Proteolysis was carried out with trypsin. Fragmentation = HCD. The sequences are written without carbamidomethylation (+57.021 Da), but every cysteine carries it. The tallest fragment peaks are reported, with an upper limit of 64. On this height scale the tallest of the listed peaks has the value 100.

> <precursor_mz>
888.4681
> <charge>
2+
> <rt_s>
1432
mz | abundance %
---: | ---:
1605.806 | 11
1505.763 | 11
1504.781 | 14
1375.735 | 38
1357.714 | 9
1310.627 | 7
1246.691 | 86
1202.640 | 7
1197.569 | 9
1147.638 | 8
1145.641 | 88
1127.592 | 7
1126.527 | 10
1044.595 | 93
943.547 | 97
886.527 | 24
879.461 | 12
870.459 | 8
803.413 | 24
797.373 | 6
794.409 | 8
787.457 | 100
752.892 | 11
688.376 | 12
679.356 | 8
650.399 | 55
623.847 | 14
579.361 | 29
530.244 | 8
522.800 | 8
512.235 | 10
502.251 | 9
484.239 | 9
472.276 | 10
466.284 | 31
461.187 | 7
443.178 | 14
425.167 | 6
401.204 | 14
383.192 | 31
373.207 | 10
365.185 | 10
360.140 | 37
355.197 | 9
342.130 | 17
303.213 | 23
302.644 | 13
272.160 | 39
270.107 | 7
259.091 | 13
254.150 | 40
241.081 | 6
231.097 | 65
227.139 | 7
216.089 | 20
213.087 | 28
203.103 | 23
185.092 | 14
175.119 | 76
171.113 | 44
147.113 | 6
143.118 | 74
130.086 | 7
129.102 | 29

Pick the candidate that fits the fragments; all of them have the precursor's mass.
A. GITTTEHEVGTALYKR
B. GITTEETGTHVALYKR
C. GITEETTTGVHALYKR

(C)

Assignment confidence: high, 99%
Interpreted peaks: {"143.118": "a2", "171.113": "b2", "175.119": "y1", "185.092": "internal TT-18", "203.103": "internal TT", "213.087": "internal TE-18", "231.097": "internal TE", "241.081": "internal EE-18", "254.150": "b3-18", "259.091": "internal EE", "272.160": "b3", "303.213": "y2", "342.130": "internal TEE-18", "360.140": "internal TEE", "373.207": "a4", "383.192": "b4-18", "401.204": "b4", "461.187": "internal TEET", "466.284": "y3", "472.276": "y8^2", "502.251": "a5", "512.235": "b5-18", "522.800": "y9^2", "530.244": "b5", "579.361": "y4", "623.847": "y11^2", "650.399": "y5", "679.356": "y12-18^2", "688.376": "y12^2", "752.892": "y13^2", "787.457": "y6", "794.409": "y14-18^2", "803.413": "y14^2", "879.461": "prec-18^2", "886.527": "y7", "943.547": "y8", "1044.595": "y9", "1126.527": "b11", "1145.641": "y10", "1197.569": "b12", "1246.691": "y11", "1357.714": "y12-18", "1375.735": "y12", "1504.781": "y13", "1605.806": "y14"}